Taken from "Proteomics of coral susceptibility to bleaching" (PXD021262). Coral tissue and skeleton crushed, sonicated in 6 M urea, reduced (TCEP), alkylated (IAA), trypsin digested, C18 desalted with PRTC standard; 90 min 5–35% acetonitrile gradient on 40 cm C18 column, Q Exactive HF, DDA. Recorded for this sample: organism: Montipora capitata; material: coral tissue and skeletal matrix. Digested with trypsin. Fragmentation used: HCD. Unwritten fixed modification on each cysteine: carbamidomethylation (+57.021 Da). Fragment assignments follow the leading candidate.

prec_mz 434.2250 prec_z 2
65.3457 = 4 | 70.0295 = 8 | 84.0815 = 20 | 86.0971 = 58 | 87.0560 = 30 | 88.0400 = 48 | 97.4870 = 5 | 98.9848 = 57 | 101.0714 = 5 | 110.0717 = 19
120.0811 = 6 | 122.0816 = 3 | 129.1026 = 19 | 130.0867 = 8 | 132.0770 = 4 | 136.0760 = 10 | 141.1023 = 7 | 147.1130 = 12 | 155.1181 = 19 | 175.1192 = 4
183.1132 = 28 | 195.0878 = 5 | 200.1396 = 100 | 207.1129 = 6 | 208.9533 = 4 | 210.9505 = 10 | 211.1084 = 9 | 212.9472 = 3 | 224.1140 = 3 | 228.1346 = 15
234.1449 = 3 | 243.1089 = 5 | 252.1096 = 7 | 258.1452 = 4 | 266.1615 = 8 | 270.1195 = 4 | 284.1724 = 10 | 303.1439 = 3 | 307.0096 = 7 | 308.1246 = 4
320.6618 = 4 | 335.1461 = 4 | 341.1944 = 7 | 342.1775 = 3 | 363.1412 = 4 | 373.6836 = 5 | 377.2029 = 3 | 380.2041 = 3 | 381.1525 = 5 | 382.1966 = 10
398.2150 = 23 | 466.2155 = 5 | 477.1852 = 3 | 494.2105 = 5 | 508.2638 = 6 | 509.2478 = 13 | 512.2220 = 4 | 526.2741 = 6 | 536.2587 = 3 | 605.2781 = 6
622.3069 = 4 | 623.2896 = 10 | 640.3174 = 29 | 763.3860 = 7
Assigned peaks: y1 at 147.1130, y2 at 284.1724, y3 at 341.1944, y4 at 398.2150, y5 at 526.2741, y6 at 640.3174, y6²⁺ at 320.6618, y7²⁺ at 377.2029, b2 at 228.1346, b3 at 342.1775, y1-H2O at 129.1026, y1-NH3 at 130.0867, y2-H2O at 266.1615, y4-H2O at 380.2041, y6-NH3 at 623.2896, b2-NH3 at 211.1084, b5-H2O at 509.2478, a1 at 87.0560, a2 at 200.1396, internal GH at 195.0878, internal NQ at 243.1089, internal GGH at 252.1096, Imm-K-NH3 at 84.0815, Imm-L/I at 86.0971, Imm-Q at 101.0714, Imm-H at 110.0717
First choice: NLNQGGHK (99%)
Molecular formula: C35H58N14O12
Calculated mass: 866.4359 Da
Precursor error: -0.5 ppm
Bond coverage: 7 of 7
Observed mass: 866.435 Da